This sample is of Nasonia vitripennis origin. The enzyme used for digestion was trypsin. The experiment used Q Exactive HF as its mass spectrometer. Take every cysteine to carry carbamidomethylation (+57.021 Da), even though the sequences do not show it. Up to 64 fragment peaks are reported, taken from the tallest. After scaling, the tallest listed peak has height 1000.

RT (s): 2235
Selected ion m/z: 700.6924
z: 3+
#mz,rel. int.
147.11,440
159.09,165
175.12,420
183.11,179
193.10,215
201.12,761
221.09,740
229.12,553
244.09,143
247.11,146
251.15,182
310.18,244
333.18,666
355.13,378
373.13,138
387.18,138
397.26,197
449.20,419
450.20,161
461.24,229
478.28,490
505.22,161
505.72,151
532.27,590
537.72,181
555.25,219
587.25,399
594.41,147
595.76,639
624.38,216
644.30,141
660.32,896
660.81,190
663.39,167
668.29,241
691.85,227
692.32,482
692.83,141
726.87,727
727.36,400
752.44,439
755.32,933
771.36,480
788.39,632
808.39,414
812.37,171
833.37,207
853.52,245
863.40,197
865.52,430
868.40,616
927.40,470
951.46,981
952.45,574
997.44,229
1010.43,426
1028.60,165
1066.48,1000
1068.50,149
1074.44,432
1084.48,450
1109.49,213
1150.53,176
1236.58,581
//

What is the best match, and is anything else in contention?
- KRPLVTTGYSELSYNEDK (0.99)

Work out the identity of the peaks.
147.11 = y1 | 505.22 = y4 | 668.29 = y5 | 755.32 = y6 | 868.40 = y7 | 997.44 = y8 | 1084.48 = y9 | 594.41 = b5 | 853.52 = b8
Apparently also in the isolation window: YGLDYQQAQGEK, 2+, precursor 700.33. Ions: 221.09 = b2 | 333.18 = y3 | 449.20 = b4 | 461.24 = y4 | 532.27 = y5 | 660.32 = y6 | 788.39 = y7 | 1066.48 = y9 | 1236.58 = y11